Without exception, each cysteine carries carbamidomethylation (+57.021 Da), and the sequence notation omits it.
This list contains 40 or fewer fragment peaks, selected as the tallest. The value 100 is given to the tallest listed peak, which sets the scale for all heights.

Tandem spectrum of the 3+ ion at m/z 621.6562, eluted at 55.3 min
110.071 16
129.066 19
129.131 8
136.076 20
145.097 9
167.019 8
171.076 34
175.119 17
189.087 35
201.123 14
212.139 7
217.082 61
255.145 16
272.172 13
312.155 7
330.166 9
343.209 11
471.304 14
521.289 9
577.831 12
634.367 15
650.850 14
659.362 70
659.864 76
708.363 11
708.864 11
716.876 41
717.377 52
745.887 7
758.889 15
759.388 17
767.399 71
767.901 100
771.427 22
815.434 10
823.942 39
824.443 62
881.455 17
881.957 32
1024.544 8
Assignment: TDLTDYLNRHYKAPR
ID confidence: very strong, 99%
Formula: C82H127N25O25
Precursor mass error: +1.8 ppm
Backbone bonds with an ion: 13 of 14
Protein: Cytochrome b-c1 complex subunit 1, mitochondrial (Uqcrc1, Q9CZ13)
Species: Mus musculus
Fragment ions:
  767.901 y(12)++ isotope
  659.864 y(10)++ isotope
  767.399 y(12)++
  659.362 y(10)++
  824.443 y(13)++ isotope
  217.082 b(2)
  717.377 y(11)++ isotope
  716.876 y(11)++
  823.942 y(13)++
  189.087 a(2)
  881.957 y(14)++ isotope
  771.427 y(6)
  136.076 immonium Y
  881.455 y(14)++
  175.119 y(1)
  759.388 y(12)-NH3++ isotope
  110.071 immonium H
  255.145 y(2)-NH3
  634.367 y(5)
  758.889 y(12)-NH3++
  650.850 y(10)-NH3++
  471.304 y(4)
  272.172 y(2)
  577.831 y(9)++
  343.209 y(3)
  708.864 y(11)-NH3++ isotope
  708.363 y(11)-NH3++
  815.434 y(13)-NH3++
  521.289 y(8)++
  330.166 b(3)
  1024.544 y(8)-NH3
  312.155 b(3)-H2O

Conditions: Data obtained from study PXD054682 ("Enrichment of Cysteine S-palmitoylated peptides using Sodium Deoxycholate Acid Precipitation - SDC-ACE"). Organisms in this study: Acyrthosiphon pisum and Mus musculus. Recorded for this sample: material: tissue membrane protein fraction (pooled TMT mix of six tissues); tmt channels: kidney, heart, brain, liver, brown adipose tissue, white adipose tissue (2 replicates each), tissue mixture; extract: SDC-ACE enriched de-palmitoylated peptides; method: TMTpro labelling, high pH RP fractionation, Orbitrap Exploris 480, HCD; fraction: high pH fraction 01. The sample was digested using trypsin. How were the ions fragmented? By HCD.